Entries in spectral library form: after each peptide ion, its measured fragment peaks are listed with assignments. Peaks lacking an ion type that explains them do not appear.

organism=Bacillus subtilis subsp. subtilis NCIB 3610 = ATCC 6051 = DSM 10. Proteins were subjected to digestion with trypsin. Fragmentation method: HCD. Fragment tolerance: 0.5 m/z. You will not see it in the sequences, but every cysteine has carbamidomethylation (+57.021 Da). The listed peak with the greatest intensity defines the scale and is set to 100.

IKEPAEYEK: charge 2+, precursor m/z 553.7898
<peaks>
MZ=225.1|INT=4 <b2-NH3>;
MZ=242.1|INT=31 <b2>;
MZ=258.2|INT=6 <y2-H2O>;
MZ=276.1|INT=5 <y2>;
MZ=353.3|INT=8 <b3-H2O>;
MZ=368.7|INT=5 <y6(2+)>;
MZ=371.2|INT=40 <b3>;
MZ=372.2|INT=7 <b3 iso1>;
MZ=433.1|INT=4 <y7(2+)>;
MZ=439.2|INT=16 <y3>;
MZ=440.2|INT=4 <y3 iso1>;
MZ=488.7|INT=12 <y8-H2O(2+) or y8-NH3(2+)>;
MZ=497.4|INT=43 <y8(2+)>;
MZ=545.0|INT=6 <precursor-H2O(2+)>;
MZ=568.2|INT=9 <y4>;
MZ=639.2|INT=5 <y5>;
MZ=719.3|INT=4 <y6-NH3>;
MZ=736.2|INT=100 <y6>;
MZ=737.2|INT=32 <y6 iso1>;
MZ=831.3|INT=3 <b7>;
MZ=865.3|INT=61 <y7>;
MZ=866.3|INT=27 <y7 iso1>;
MZ=993.5|INT=9 <y8>;
MZ=994.4|INT=4 <y8 iso1>
</peaks>
Est. probability: 99%

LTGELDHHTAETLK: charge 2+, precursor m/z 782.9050
<peaks>
MZ=215.2|INT=71 <b2>;
MZ=254.1|INT=63 <b3-H2O>;
MZ=260.2|INT=100 <y2>;
MZ=361.2|INT=62 <y3>;
MZ=373.1|INT=36 <a4>;
MZ=401.1|INT=52 <b4>;
MZ=469.1|INT=70 <y8(2+)>;
MZ=472.2|INT=30 <y4-H2O>;
MZ=473.2|INT=43 <y4-NH3>;
MZ=490.1|INT=33 <y4>;
MZ=561.2|INT=37 <y5>;
MZ=662.3|INT=57 <y6>;
MZ=676.0|INT=78 <y12(2+)>;
MZ=766.2|INT=54 <b7>;
MZ=799.3|INT=61 <y7>;
MZ=936.4|INT=27 <y8>
</peaks>
Est. probability: 99%

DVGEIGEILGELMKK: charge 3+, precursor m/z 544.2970
<peaks>
MZ=215.1|INT=22 <b2>;
MZ=244.2|INT=6 <a3>;
MZ=260.1|INT=4 <y4(2+)>;
MZ=272.0|INT=6 <b3>;
MZ=275.2|INT=7 <y2>;
MZ=406.3|INT=6 <y3>;
MZ=486.3|INT=8 <a5>;
MZ=559.5|INT=16 <y10(2+)>;
MZ=700.3|INT=6 <b7>;
MZ=705.3|INT=23 <y6>;
MZ=706.2|INT=11 <y6 iso1>;
MZ=709.3|INT=100 <y13(2+)>;
MZ=818.4|INT=19 <y7>;
MZ=819.3|INT=12 <y7 iso1>;
MZ=931.5|INT=9 <y8>;
MZ=1117.6|INT=8 <y10>
</peaks>
Est. probability: 99%